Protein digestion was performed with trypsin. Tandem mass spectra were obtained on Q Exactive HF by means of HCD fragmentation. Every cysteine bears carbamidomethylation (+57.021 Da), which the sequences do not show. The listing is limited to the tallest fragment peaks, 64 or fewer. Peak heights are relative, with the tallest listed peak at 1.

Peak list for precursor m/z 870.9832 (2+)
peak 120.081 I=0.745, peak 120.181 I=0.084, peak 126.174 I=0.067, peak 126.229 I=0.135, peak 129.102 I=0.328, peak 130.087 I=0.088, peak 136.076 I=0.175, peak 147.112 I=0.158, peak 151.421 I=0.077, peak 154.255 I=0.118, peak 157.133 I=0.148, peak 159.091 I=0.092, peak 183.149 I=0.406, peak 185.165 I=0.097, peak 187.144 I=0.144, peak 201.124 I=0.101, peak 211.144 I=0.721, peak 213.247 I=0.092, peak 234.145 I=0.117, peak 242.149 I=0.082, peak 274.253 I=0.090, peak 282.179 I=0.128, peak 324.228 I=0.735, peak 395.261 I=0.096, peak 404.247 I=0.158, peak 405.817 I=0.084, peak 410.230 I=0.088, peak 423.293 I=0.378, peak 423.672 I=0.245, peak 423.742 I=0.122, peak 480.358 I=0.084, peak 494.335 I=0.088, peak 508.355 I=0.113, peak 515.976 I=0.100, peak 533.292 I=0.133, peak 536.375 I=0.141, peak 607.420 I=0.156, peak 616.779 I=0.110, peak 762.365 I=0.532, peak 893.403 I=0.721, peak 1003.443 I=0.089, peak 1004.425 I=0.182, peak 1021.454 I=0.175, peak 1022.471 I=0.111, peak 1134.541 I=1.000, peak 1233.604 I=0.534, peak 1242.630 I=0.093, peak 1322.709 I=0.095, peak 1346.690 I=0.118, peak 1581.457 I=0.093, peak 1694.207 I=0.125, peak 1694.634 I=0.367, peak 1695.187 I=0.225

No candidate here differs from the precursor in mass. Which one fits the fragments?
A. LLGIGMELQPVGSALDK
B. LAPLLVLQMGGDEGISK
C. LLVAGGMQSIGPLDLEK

Candidate B. The matched b and y ions number 2 for A, 14 for B and 1 for C.

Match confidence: 99%
Interpreted peaks: 1134.541 (y(11)), 324.228 (internal PLL), 211.144 (internal PL), 893.403 (y(9)), 1233.604 (y(12)), 762.365 (y(8)), 183.149 (internal PL-CO), 423.293 (internal PLLV), 129.102 (y(1)-H2O), 1004.425 (y(10)-NH3), 1021.454 (y(10)), 404.247 (y(4)), 147.112 (y(1)), 607.420 (b(6)), 157.133 (a(2)), 536.375 (internal PLLVL), 533.292 (y(5)), 282.179 (b(3)), 1346.690 (y(13)), 234.145 (y(2)), 508.355 (b(5)), 201.124 (internal IS), 395.261 (b(4)), 1003.443 (y(10)-H2O), 130.087 (y(1)-NH3), 242.149 (internal LQ)